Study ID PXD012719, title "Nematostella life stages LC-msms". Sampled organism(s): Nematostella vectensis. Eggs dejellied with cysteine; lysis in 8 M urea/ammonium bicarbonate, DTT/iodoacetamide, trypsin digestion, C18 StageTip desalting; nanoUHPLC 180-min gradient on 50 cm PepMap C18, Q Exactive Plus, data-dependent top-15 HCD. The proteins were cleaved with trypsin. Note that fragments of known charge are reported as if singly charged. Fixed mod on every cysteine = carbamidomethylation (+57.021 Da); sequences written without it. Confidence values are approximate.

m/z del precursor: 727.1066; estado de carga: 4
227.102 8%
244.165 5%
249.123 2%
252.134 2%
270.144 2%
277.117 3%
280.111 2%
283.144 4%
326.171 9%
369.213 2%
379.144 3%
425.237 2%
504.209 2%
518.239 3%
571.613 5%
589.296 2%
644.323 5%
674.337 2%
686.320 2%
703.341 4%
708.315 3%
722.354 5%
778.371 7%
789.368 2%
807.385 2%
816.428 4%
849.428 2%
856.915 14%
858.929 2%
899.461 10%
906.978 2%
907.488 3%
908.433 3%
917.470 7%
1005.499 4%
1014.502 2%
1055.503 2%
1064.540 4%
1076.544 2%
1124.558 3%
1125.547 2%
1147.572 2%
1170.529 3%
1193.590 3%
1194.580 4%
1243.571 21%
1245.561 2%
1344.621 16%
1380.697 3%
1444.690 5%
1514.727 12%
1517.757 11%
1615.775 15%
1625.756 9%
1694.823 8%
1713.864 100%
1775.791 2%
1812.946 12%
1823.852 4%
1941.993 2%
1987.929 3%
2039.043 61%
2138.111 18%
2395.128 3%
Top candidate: KAPEYNLTFEPTAVTPIEDRDNCPK (99%)
Modified residues: only the fixed ones
Chemical formula: C127H197N33O43S
Error: +0.3 ppm
Explained intensity: 33%
Protein: Phosphoribosylformylglycinamidine synthase (NEMVEDRAFT_v1g79992, A7RFF5)
Position in protein: 1064-1088
Residues the ladder does not order: K1-Y5, P16-D19, R20-D21, N22-C23, P24-K25
What each peak is:
227.102 8% unknown
244.165 5% y2
249.123 2% unknown
252.134 2% int. PTA-H2O
270.144 2% int. PTA
277.117 3% unknown
280.111 2% unknown
283.144 4% unknown
326.171 9% unknown
369.213 2% int. PTAV
379.144 3% unknown
425.237 2% unknown
504.209 2% int. PEYN
518.239 3% y4
571.613 5% y15+++
589.296 2% b5
644.323 5% unknown
674.337 2% unknown
686.320 2% b6-NH3
703.341 4% b6
708.315 3% unknown
722.354 5% y12++
778.371 7% unknown
789.368 2% y6
807.385 2% unknown
816.428 4% b7
849.428 2% unknown
856.915 14% y15++
858.929 2% unknown
899.461 10% b8-H2O
906.978 2% unknown
907.488 3% unknown
908.433 3% unknown
917.470 7% b8
1005.499 4% unknown
1014.502 2% unknown
1055.503 2% unknown
1064.540 4% b9
1076.544 2% unknown
1124.558 3% unknown
1125.547 2% unknown
1147.572 2% unknown
1170.529 3% unknown
1193.590 3% b10
1194.580 4% b21++
1243.571 21% y10
1245.561 2% unknown
1344.621 16% y11
1380.697 3% unknown
1444.690 5% unknown
1514.727 12% y13
1517.757 11% unknown
1615.775 15% y14
1625.756 9% unknown
1694.823 8% y15-H2O
1713.864 100% unknown
1775.791 2% unknown
1812.946 12% unknown
1823.852 4% y16-H2O
1941.993 2% unknown
1987.929 3% unknown
2039.043 61% unknown
2138.111 18% unknown
2395.128 3% unknown